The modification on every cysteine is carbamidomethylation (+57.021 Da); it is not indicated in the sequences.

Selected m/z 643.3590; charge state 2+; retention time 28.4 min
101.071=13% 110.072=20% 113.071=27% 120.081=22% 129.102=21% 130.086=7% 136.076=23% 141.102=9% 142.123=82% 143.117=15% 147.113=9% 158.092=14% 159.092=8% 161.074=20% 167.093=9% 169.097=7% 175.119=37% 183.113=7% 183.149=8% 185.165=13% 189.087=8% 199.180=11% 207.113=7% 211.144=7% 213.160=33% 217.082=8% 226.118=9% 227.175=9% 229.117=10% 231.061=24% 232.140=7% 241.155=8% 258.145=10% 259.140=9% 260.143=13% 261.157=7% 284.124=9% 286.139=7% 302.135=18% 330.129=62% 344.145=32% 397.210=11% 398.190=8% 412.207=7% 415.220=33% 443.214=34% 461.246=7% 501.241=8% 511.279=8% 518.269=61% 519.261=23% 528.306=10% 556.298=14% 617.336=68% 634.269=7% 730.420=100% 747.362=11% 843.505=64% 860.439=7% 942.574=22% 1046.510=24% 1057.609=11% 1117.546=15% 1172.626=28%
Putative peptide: IN(deam)DVILVGGQTR, probability 99%
PTMs: deamidation on N2
Formula: C55H96N16O19
Calculated mass: 1284.7038 Da
Mass error: -0.2 ppm
Share of listed intensity explained: 58%
Cleavages seen: 9 of 11
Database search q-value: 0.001
Peak assignments:
y1 175.119
y4 461.246
y5 518.269
y6 617.336
y7 730.420
y8 843.505
y9 942.574
y10 1057.609
y11 1172.626
b2 229.117
b3 344.145
b4 443.214
b5 556.298
y1-17 158.092
y2-17 259.140
y5-17 501.241
a4 415.220
a5 528.306
int(VI-28) 185.165
int(IL-28) 199.180
int(VI) 213.160
int(IL) 227.175
int(N(deam)D) 231.061
int(N(deam)DV) 330.129
Imm-Q 101.071

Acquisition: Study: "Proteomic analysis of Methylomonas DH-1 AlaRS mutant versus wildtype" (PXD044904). Organism(s): Methylomonas sp. Cell lysate proteins (100 µg) in TEAB reduced with DTT, alkylated with IAA, trypsin-digested, desalted on Oasis HLB; nanoLC on PepMap C18 50 cm, 130 min gradient; Q Exactive Plus positive mode, data-dependent top 12. Sample details: strain: DH-1; material: cells; medium: nitrate mineral salts medium with 20% methane. Protease for the digest: trypsin. Setup: Q Exactive Plus, HCD.